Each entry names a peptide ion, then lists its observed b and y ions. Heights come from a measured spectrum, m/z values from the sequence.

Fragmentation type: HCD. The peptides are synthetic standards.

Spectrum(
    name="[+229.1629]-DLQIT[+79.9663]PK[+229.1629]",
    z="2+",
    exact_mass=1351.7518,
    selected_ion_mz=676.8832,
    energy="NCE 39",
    data=[(345.20, 41, "b1"), (376.28, 24, "y1"), (458.28, 23, "b2"), (473.33, 100, "y2"), (586.34, 47, "b3"), (699.42, 13, "b4"), (977.49, 1, "b6")]
)

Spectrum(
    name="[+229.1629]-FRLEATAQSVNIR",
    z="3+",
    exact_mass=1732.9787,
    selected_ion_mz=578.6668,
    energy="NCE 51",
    data=[(175.12, 100, "y1"), (267.17, 37, "b2 2+"), (288.20, 17, "y2"), (377.24, 29, "b1"), (388.24, 30, "b4 2+"), (402.25, 20, "y3"), (423.76, 8, "b5 2+"), (474.28, 31, "b6 2+"), (501.31, 12, "y4"), (509.80, 23, "b7 2+"), (533.34, 6, "b2"), (573.83, 25, "b8 2+"), (588.35, 32, "y5"), (617.34, 6, "b9 2+"), (716.40, 16, "y6"), (775.47, 10, "b4"), (787.44, 13, "y7"), (846.50, 3, "b5"), (888.49, 8, "y8"), (947.55, 7, "b6"), (959.53, 6, "y9"), (1018.59, 6, "b7"), (1088.57, 4, "y10"), (1201.65, 3, "y11")]
)

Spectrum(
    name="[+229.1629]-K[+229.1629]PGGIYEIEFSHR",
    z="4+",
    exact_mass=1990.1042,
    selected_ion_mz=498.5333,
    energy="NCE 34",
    data=[(175.12, 9, "y1"), (200.11, 1, "y3 2+"), (273.64, 3, "y4 2+"), (294.22, 3, "b1 2+"), (312.18, 4, "y2"), (394.71, 2, "y6 2+"), (399.21, 17, "y3"), (399.77, 18, "b4 2+"), (456.31, 60, "b5 2+"), (537.84, 46, "b6 2+"), (546.28, 35, "y4"), (587.43, 4, "b1"), (602.36, 100, "b7 2+"), (658.90, 14, "b8 2+"), (675.32, 36, "y5"), (723.42, 8, "b9 2+"), (788.40, 10, "y6"), (911.61, 1, "b5"), (917.45, 3, "y7"), (1203.71, 1, "b7")]
)

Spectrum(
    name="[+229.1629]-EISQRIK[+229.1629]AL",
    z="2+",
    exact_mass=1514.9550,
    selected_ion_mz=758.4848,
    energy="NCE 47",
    data=[(359.21, 100, "b1"), (422.25, 4, "b5 2+"), (472.30, 34, "b2"), (479.32, 1, "y6 2+"), (522.84, 2, "y7 2+"), (559.33, 22, "b3"), (560.40, 24, "y3"), (579.38, 4, "y8 2+"), (657.42, 3, "b7 2+"), (673.48, 12, "y4"), (687.39, 16, "b4"), (692.94, 2, "b8 2+"), (829.58, 2, "y5"), (843.49, 8, "b5"), (956.57, 6, "b6"), (1044.67, 7, "y7"), (1157.76, 7, "y8")]
)

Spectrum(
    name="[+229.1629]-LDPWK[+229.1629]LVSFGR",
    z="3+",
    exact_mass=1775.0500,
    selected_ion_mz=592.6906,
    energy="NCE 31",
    data=[(175.12, 4, "y1"), (343.25, 4, "b1"), (458.28, 67, "b2"), (466.24, 2, "y4"), (518.33, 1, "y7 2+"), (549.84, 7, "b5 2+"), (565.31, 2, "y5"), (606.38, 5, "b6 2+"), (655.92, 6, "b7 2+"), (659.90, 100, "y9 2+"), (678.39, 2, "y6"), (699.43, 4, "b8 2+"), (717.41, 4, "y10 2+"), (801.48, 4, "b10 2+")]
)

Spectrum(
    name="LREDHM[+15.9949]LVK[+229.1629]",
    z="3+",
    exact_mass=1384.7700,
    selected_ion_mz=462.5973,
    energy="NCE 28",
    data=[(326.16, 47, "b5 2+"), (368.24, 10, "y4 2+"), (376.28, 61, "y1"), (399.24, 2, "b3"), (399.68, 100, "b6 2+"), (436.76, 8, "y5 2+"), (456.22, 47, "b7 2+"), (475.34, 80, "y2"), (494.28, 1, "y6 2+"), (505.76, 8, "b8 2+"), (514.26, 14, "b4"), (558.80, 1, "y7 2+"), (588.43, 45, "y3"), (651.32, 29, "b5"), (735.46, 3, "y4"), (798.36, 2, "b6")]
)

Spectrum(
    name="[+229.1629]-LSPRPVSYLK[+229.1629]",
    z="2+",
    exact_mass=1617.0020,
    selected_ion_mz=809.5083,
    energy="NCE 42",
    data=[(343.25, 75, "b1"), (376.28, 100, "y1"), (430.29, 80, "b2"), (489.36, 22, "y2"), (594.87, 27, "y8 2+"), (652.42, 19, "y3"), (683.44, 29, "b4"), (739.46, 36, "y4"), (935.58, 60, "y6"), (1129.66, 9, "b8"), (1242.74, 9, "b9")]
)

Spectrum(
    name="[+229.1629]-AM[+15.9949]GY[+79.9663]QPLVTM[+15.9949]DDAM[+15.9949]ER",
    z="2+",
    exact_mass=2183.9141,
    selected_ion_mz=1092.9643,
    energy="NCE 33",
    data=[(175.12, 68, "y1"), (301.21, 94, "b1"), (304.16, 21, "y2"), (448.24, 39, "b2"), (451.20, 6, "y3"), (505.26, 10, "b3"), (522.23, 100, "y4"), (637.26, 64, "y5"), (748.29, 25, "b4"), (752.29, 11, "y6"), (876.35, 67, "b5"), (899.32, 6, "y7"), (973.41, 5, "b6"), (1000.37, 25, "y8"), (1086.49, 30, "b7"), (1099.44, 8, "y9"), (1185.56, 34, "b8"), (1286.61, 3, "b9"), (1309.58, 19, "y11"), (1437.63, 3, "y12"), (1548.67, 4, "b11"), (1663.69, 8, "b12")]
)